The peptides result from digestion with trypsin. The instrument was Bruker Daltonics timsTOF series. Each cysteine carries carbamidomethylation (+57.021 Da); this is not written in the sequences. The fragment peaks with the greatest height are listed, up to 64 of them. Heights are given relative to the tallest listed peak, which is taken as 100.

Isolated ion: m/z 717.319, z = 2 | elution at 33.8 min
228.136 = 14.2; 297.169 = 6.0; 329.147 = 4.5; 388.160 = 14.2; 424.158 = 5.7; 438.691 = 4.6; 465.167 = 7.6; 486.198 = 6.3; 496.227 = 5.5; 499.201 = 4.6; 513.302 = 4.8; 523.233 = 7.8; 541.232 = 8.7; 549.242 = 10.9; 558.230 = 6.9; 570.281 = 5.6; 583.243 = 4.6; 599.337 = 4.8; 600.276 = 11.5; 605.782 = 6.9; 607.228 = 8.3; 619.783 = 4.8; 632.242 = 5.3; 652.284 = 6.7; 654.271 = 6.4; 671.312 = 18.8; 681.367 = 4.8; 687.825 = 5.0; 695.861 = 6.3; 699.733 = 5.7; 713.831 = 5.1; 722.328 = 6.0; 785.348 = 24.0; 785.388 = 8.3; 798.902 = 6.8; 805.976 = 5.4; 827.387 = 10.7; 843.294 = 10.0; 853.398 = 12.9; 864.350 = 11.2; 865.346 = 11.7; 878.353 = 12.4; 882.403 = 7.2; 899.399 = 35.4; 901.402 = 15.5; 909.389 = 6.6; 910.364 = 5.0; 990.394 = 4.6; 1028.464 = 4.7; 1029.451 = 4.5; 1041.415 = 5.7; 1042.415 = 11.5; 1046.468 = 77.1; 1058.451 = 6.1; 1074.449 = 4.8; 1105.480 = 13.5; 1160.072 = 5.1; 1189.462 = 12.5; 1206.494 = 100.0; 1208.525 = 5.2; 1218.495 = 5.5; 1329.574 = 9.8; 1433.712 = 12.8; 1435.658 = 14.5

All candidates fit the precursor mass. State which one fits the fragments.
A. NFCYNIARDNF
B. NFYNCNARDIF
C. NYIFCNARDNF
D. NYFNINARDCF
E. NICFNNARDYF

Answer: E (NICFNNARDYF).

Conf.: 0.99
Labelled peaks: b2 at 228.14; y2 at 329.15; b3 at 388.16; y4-NH3 at 583.24; y4 at 600.28; b5-NH3 at 632.24; y5 at 671.31; y6 at 785.35; y7 at 899.40; y8-H2O at 1028.46; y8-NH3 at 1029.45; y8 at 1046.47; b9 at 1105.48; y9-NH3 at 1189.46; y9 at 1206.49